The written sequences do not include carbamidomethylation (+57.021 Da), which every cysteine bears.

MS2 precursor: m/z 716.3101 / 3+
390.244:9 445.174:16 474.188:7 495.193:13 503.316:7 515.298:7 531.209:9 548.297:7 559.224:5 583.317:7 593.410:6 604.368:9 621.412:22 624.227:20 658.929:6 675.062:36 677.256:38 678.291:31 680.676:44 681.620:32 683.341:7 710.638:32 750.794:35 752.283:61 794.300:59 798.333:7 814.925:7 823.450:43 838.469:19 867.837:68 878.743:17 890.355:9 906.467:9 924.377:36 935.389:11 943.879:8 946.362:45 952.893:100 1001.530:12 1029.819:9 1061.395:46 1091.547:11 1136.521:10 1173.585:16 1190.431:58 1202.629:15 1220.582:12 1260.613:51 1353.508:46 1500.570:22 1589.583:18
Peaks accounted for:
* 624.227 = y(4)
* 752.283 = y(5) +Q
* 445.174 = y(6)(2+) +H
* 946.362 = y(7) +G
* 1061.395 = y(8) +D
* 1190.431 = y(9) +E
* 1353.508 = y(10) +Y
* 677.256 = y(10)(2+)
* 1500.570 = y(11) +F
* 750.794 = y(11)(2+)
* 794.300 = y(12)(2+) +S
* 867.837 = y(13)(2+) +F
* 924.377 = y(14)(2+) +L
* 952.893 = y(15)(2+) +G
* 678.291 = y(16)(3+) +K
* 943.879 = y(15)-H2O(2+)
* 710.638 = precursor-NH3(3+)
Peptide call: NKGLFSFYEDGHQECCR
How sure: 99%
Mods: only the fixed ones | Theoretical neutral mass: 2145.8997 Da | Mass error: +4.1 ppm | Share of listed intensity explained: 59% | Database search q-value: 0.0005 | Neutral mass: 2145.908 Da | Order not shown by the fragments: E14-R17

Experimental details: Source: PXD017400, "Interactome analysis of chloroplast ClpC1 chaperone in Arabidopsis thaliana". Organism of origin: Arabidopsis thaliana. Conditions of this sample: material: rosette leaf, StrepTactin affinity eluate. Proteins were subjected to digestion with trypsin. The instrument used was Q Exactive.